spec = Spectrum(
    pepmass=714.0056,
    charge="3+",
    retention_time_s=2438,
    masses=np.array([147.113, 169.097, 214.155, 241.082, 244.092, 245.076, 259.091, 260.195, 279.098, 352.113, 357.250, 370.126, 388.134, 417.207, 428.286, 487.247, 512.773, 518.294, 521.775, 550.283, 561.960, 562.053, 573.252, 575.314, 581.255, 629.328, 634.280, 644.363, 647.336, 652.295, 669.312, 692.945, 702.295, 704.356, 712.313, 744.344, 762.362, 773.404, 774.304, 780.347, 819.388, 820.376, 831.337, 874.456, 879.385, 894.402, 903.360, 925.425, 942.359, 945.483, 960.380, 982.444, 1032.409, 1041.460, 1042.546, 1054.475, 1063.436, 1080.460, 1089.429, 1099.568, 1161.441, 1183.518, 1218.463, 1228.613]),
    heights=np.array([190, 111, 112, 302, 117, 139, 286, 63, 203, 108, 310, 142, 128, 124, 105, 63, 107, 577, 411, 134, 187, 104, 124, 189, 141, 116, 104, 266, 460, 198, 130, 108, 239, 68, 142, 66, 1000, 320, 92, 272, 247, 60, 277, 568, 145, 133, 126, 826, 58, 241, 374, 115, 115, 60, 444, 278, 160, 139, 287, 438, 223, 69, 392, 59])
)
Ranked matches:
* EPKDEAQNEGPATESEAPLK, probability 99%
Mods: none
Molecular formula: C89H142N24O37
Calculated monoisotopic mass: 2138.9968 Da
Explained intensity: 43%
Taxon: Homo sapiens
Observed mass: 2138.995 Da
Assigned peaks: 147.113 = y1 | 169.097 = b3-H2O^2 | 244.092 = internal-NE | 245.076 = internal-DE | 260.195 = y2 | 357.250 = y3 | 428.286 = y4 | 512.773 = y10-H2O^2 | 521.775 = y10^2 | 550.283 = y11^2 | 581.255 = b5-H2O | 644.363 = y6 | 652.295 = b6-H2O | 762.362 = y15-H2O^2 | 773.404 = y7 | 780.347 = b7-H2O | 874.456 = y8 | 894.402 = b8-H2O | 945.483 = y9 | 1041.460 = b9 | 1042.546 = y10 | 1080.460 = b10-H2O | 1099.568 = y11 | 1228.613 = y12

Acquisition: The material is from Homo sapiens. Sample details: strain: NB4; material: cells; medium: RPMI-1640; method: label-free nanoLC-MS/MS, Q Exactive, Top10 HCD. Digestion protease: trypsin. Frag. method: HCD.